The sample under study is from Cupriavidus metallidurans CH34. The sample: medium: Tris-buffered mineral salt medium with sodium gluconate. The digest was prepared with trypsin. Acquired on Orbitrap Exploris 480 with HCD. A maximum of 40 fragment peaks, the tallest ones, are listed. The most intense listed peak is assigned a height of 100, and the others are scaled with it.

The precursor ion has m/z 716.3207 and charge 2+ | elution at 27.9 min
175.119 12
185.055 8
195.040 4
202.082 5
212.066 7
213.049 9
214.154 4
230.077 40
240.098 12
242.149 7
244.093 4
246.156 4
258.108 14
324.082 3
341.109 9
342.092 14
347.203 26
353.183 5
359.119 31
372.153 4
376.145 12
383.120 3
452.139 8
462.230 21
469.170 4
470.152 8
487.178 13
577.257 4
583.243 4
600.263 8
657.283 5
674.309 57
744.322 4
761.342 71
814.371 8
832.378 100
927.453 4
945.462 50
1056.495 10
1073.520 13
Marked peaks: 175.119 -> y1, 202.082 -> a2, 212.066 -> b2-H2O, 213.049 -> b2-NH3, 214.154 -> int(QL-CO), 230.077 -> b2, 240.098 -> int(EQ-H2O), 242.149 -> int(QL), 244.093 -> int(NE), 246.156 -> y2, 258.108 -> int(EQ), 341.109 -> b3-H2O, 342.092 -> b3-NH3, 347.203 -> y3, 359.119 -> b3, 372.153 -> int(NEQ), 462.230 -> y4, 469.170 -> b4-H2O, 470.152 -> b4-NH3, 487.178 -> b4, 577.257 -> y5, 600.263 -> b5, 657.283 -> y6-NH3, 674.309 -> y6, 744.322 -> y7-NH3, 761.342 -> y7, 814.371 -> y8-H2O, 832.378 -> y8, 927.453 -> y9-H2O, 945.462 -> y9, 1056.495 -> y10-NH3, 1073.520 -> y10
Peptide candidates:
* DNEQLASPDDTAR | 0.99
Chemical formula: C56H90N18O26; Calculated mass: 1430.6274 Da; Mass error: -0.4 ppm; Intensity explained: 92%; Bonds covered: 11 of 12; Protein: Short-chain alcohol dehydrogenases SDR (Rmet_1035, Q1LPK5); Taxon: Cupriavidus metallidurans; Precursor neutral mass: 1430.627 Da; Residues whose order the peaks leave open: D1-N2